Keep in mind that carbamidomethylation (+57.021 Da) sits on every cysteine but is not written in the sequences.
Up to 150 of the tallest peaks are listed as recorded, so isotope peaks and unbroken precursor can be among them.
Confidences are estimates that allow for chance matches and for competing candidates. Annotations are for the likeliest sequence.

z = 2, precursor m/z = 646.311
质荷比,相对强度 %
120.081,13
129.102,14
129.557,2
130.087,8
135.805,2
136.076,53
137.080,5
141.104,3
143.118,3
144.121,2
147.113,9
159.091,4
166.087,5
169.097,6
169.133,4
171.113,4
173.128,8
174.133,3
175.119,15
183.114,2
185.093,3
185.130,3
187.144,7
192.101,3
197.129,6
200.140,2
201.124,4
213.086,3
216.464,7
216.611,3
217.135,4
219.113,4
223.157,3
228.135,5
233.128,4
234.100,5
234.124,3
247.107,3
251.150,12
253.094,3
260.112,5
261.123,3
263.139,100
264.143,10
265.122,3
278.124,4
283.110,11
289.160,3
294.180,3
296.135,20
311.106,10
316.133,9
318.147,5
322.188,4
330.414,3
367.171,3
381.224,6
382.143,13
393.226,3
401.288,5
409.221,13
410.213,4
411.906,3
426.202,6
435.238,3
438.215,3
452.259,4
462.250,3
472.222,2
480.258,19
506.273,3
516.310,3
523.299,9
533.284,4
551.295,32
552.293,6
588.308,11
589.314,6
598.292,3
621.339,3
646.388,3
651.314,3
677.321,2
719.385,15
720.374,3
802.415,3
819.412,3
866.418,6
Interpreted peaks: 166.087 -> y1 | 263.139 -> y2 | 426.202 -> y3 | 296.135 -> b3 | 409.221 -> b4 | 480.258 -> b5 | 551.295 -> b6 | 719.385 -> b8 | 866.418 -> b9 | 278.124 -> b3-H2O | 462.250 -> b5-H2O | 533.284 -> b6-H2O | 381.224 -> a4 | 452.259 -> a5 | 523.299 -> a6 | 141.104 -> internal AP-CO | 169.097 -> internal AP | 185.130 -> internal LA | 223.157 -> internal HL-CO | 233.128 -> internal YP-CO | 251.150 -> internal HL | 261.123 -> internal YP | 283.110 -> internal M[+15.9949]Y-CO | 311.106 -> internal M[+15.9949]Y | 316.133 -> internal PAM[+15.9949] | 322.188 -> internal HLA | 382.143 -> internal AM[+15.9949]Y | 393.226 -> internal HLAA | 120.081 -> immonium F | 136.076 -> immonium Y | 137.080 -> immonium Y iso1 | 264.143 -> y2 iso1 | 552.293 -> b6 iso1
Candidates, best first:
- GTHLAAPAM[+15.9949]YPF | confident, 99%
Elemental formula: C60H86N14O16S
Share of listed intensity explained: 64%
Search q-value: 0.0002
Taxon: Proteus mirabilis
Precursor neutral mass: 1290.607 Da

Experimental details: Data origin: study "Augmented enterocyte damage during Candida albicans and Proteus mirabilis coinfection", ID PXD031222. Species listed for the study: Candida albicans and Proteus mirabilis HI4320. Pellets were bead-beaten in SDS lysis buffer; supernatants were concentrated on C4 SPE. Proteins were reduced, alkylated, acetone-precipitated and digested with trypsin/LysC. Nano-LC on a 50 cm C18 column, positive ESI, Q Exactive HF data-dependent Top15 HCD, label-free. Recorded for this sample: strain: HI4320; medium: KBM cell culture medium; treatment: none (unconditioned medium); time: 5 h. Proteins were cut into peptides with trypsin. Analysis was carried out on Q Exactive HF.